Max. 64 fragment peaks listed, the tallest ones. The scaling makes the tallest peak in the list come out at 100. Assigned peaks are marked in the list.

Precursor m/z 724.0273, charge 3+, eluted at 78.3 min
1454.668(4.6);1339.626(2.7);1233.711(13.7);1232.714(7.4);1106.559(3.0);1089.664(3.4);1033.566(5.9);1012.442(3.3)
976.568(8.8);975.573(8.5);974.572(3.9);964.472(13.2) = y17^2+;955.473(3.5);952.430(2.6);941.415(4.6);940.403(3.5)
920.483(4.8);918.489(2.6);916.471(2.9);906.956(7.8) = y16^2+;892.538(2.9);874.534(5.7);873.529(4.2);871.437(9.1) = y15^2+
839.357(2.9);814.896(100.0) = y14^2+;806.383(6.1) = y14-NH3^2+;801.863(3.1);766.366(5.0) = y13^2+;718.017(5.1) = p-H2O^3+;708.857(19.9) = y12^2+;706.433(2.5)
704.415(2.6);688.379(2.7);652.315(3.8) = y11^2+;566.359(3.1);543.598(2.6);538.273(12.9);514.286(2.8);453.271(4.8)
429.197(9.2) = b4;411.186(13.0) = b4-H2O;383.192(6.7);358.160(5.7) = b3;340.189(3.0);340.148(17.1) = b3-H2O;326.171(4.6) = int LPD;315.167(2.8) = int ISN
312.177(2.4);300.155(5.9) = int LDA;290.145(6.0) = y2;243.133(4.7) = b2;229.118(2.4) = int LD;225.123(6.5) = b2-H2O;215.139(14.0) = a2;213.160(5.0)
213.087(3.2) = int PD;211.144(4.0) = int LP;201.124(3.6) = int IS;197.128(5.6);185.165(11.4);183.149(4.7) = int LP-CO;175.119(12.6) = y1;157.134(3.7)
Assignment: ELDALPDISNADLDRLEDR
Probability correct: 99%
Modifications: none
Theoretical neutral mass: 2169.0550 Da
Precursor error: +2.4 ppm
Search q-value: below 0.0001
Source protein: Laminin subunit gamma-1 (A0A7M7G9M7)
Protein's organism: Nasonia vitripennis
Residues the ladder does not order: E1-L2, S9-E17

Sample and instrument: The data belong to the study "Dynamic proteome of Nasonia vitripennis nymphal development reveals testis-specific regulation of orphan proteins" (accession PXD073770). The specimen is from Nasonia vitripennis. Proteins were proteolysed with trypsin. Source instrument: Q Exactive HF.